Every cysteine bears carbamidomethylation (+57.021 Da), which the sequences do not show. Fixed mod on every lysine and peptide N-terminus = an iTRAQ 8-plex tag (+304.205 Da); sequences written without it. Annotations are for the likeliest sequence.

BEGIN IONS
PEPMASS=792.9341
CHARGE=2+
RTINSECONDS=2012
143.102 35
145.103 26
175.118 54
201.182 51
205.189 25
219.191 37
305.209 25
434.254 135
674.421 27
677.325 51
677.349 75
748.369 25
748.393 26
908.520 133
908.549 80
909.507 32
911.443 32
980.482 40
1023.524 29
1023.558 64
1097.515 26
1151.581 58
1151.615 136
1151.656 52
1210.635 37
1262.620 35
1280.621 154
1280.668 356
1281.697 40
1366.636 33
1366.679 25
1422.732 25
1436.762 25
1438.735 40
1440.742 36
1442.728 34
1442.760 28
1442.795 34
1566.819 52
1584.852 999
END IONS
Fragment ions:
ion	m/z
y1 +R	175.118
y6	674.421
y8 +AY	908.520
y9 +D	1023.558
y10 +Q	1151.615
b1 +E	434.254
b3 +QD	677.349
b4 +A	748.369
b5 +Y	911.443
b8 +SVL	1210.635
prec	1584.852
First choice: EQDAYSVLISR (prob. 0.99)
Modifications: only the fixed ones
Formula: C62[13C]7H113N18[15N]O23
Error: +4.7 ppm
Share of listed intensity explained: 53%
Bonds covered: 7 of 10
Protein: Hexose-6-phosphate dehydrogenase/glucose 1-dehydrogenase (H6PD, A0ABI8AH70)
Species: Felis catus
Measured neutral mass: 1583.854 Da
Order not fixed by the main ion series: S6-L8, I9-S10

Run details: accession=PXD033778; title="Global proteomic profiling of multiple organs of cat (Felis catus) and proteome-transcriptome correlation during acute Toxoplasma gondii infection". The biological source of the sample is Felis catus. The sample: time: 7 days post-infection. Protease: trypsin. The peptides were measured on TripleTOF 5600.